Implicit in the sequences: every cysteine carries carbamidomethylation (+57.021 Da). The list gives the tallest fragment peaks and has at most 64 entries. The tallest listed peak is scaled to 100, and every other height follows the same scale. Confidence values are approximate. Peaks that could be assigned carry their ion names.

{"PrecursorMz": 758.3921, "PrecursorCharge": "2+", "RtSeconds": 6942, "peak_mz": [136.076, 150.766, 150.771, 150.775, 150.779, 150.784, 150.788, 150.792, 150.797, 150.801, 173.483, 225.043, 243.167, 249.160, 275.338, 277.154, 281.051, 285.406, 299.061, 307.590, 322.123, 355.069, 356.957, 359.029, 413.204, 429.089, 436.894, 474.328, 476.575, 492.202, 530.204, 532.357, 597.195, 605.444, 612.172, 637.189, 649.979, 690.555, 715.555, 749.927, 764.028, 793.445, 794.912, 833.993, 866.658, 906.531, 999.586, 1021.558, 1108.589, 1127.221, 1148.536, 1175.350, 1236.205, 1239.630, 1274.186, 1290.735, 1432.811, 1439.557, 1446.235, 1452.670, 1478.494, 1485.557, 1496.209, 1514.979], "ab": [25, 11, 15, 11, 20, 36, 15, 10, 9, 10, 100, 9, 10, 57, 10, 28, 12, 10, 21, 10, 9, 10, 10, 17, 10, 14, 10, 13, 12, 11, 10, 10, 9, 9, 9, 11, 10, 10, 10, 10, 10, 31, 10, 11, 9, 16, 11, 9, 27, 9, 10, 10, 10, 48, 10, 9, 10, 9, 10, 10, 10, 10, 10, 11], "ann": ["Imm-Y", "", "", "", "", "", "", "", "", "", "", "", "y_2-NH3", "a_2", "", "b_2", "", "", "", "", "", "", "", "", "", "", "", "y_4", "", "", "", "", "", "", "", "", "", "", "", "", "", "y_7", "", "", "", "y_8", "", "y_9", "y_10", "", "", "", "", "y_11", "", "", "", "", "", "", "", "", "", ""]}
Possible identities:
#1 LYMSDIGDFLTIK (0.99)
Elemental formula: C70H110N14O21S
Monoisotopic mass: 1514.7691 Da
Share of listed intensity explained: 27%
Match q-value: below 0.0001
Protein: Phosphoglycolate phosphatase (CHLRE_10g438100v5, A8IG47)
Position in protein: 282-294
Order taken from the database: L1-Y2, G7-F9, L10-K13

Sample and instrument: Sample: Chlamydomonas reinhardtii. Soluble mating secretome separated by SDS-PAGE, gel slices in-gel digested with trypsin; nanoUPLC C18 reversed-phase, 3-35% acetonitrile gradient, Orbitrap Fusion DDA; Mascot search. Sample conditions: material: soluble secretome of mating gametes; extract: SDS-PAGE gel slice, tryptic digest. Digested with trypsin. Instrument used: Orbitrap Fusion. Fragmentation used: HCD.